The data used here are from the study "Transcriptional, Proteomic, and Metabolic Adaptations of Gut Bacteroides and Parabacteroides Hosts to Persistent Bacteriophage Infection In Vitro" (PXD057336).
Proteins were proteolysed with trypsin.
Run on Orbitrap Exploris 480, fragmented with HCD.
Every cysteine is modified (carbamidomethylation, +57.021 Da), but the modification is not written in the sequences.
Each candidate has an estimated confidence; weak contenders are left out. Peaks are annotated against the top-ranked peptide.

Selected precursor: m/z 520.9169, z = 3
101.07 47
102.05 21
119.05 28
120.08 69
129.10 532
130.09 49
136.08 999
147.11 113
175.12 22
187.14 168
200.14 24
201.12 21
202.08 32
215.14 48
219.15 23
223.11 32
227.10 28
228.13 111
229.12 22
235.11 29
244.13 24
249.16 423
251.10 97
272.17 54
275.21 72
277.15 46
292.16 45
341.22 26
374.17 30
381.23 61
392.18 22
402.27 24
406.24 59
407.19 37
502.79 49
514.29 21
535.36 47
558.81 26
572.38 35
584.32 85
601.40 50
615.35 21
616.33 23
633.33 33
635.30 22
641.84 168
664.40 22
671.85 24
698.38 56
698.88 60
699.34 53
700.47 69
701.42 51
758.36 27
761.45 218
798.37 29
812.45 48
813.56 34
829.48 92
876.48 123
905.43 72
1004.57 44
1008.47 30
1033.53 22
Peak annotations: y_1 +R 175.12; y_2 +P 272.17; y_4 +IE 514.29; y_6 +ED 758.36; y_7 +F 905.43; y_8 +K 1033.53; y_11++ +SNY 699.34; b_2 +YS 251.10; a_2 223.11; imm. E 102.05; imm. F 120.08; imm. Y 136.08
Putative IDs:
1) YSNYKFEDIEPR	99%
Modifications: none
Calculated mass: 1559.7256 Da
Explained intensity: 29%
Bond coverage: 8 of 11
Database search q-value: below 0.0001
Likely co-fragmented peptide: YIDYKDPEFLKK/3 at m/z 520.28, with y_1 147.11; y_2 275.21; b_2 277.15; b_3 392.18; y_4 535.36; y_5 664.40; y_6 761.45; y_7 876.48; y_8 1004.57